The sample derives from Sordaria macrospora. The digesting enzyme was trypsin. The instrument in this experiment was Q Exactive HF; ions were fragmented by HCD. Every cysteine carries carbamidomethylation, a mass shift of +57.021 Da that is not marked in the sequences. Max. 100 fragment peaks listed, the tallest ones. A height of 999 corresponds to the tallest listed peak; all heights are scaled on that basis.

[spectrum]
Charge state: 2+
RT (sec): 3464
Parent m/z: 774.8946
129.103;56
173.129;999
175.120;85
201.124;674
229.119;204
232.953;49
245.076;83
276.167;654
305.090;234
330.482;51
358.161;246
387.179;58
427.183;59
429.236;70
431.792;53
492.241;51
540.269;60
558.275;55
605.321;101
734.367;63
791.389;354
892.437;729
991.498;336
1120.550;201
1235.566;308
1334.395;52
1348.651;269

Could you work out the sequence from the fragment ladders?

The precursor sits at m/z 774.8946 with charge 2+, so the neutral mass is 1547.775 Da.

For the y series, read from the C-terminus and start from water plus a proton (19.018):
y1 175.120: +156.102 = R
y2 276.167: +101.047 = T
y4 492.241: +216.074 = a gap (could be D + T, or E + S, in either order)
y5 605.321: +113.080 = L/I
y6 734.367: +129.046 = E
y7 791.389: +57.022 = G
y8 892.437: +101.048 = T
y9 991.498: +99.061 = V
y10 1120.550: +129.052 = E
y11 1235.566: +115.016 = D
y12 1348.651: +113.085 = L/I
Final y -> MH+: 200.13 = a gap (could be L/I + S, or T + V, in either order)

From a start of one proton (1.007), the b ions read from the N-terminal end:
b2 201.124: +200.117 = a gap (could be L/I + S, or T + V, in either order)
b4 429.236: +228.112 = a gap (could be D + L/I, or E + V, or M + P, in either order)
b5 558.275: +129.039 = E

From these steps alone: {200.117}LDEVTGEL{216.074}TR. Any L could be I.

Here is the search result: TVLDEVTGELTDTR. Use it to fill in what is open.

TV accounts for the 200.117 gap (calc. 200.116).
TD accounts for the 216.074 gap (calc. 216.075).
The peptide's calculated mass is 1547.768 Da.

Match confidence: firm
Explained peaks:
173.129 a2
175.120 y1
201.124 b2
229.119 internal-LD
245.076 internal-DE
276.167 y2
358.161 internal-LDE
429.236 b4
492.241 y4
540.269 b5-H2O
558.275 b5
605.321 y5
734.367 y6
791.389 y7
892.437 y8
991.498 y9
1120.550 y10
1235.566 y11
1348.651 y12